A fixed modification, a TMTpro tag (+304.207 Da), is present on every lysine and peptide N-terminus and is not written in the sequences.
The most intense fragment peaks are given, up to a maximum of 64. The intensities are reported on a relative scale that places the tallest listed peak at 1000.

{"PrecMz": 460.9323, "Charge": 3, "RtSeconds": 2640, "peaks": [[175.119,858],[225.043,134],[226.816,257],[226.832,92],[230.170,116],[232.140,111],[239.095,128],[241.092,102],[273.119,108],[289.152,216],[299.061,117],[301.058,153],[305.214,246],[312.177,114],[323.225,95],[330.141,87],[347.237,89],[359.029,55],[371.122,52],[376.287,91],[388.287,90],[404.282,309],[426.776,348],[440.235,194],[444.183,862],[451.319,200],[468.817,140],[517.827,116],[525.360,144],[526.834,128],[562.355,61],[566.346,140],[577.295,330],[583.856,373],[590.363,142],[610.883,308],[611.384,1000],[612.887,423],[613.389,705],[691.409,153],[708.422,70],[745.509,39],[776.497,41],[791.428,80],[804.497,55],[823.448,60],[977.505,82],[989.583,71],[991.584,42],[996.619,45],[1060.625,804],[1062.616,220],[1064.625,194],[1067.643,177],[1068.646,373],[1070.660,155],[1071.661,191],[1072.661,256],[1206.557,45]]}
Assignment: VWTLHQHR, probability 0.99
Theoretical neutral mass: 1379.7747 Da; Explained intensity: 24%; Bonds covered: 7 of 7; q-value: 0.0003; Protein: Putative glycosyltransferase (Bd1868, Q6MLY5); Residues: 361-368; Organism: Bdellovibrio bacteriovorus; Precursor neutral mass: 1379.775 Da; Residues whose order the peaks leave open: none
Peak identities: 175.119 is y1, 577.295 is y4, 404.282 is b1, 305.214 is intact tag, 289.152 is y4++, 440.235 is y3, 691.409 is b3, 590.363 is b2, 312.177 is y2, 376.287 is a1, 977.505 is y7, 791.428 is y6, 804.497 is b4, 776.497 is a4

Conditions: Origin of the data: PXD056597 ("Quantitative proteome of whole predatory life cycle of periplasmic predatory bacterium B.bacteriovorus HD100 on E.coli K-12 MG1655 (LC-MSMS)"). Species: Bdellovibrio bacteriovorus HD100. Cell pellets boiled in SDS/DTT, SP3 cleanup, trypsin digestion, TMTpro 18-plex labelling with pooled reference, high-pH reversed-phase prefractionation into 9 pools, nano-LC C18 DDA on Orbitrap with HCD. Experimental condition: strain: HD100 and K-12 MG1655; material: cell pellet; genotype: wild type; medium: Ca/HEPES buffer. The protease used was trypsin. The mass spectrometer was Orbitrap Fusion Lumos.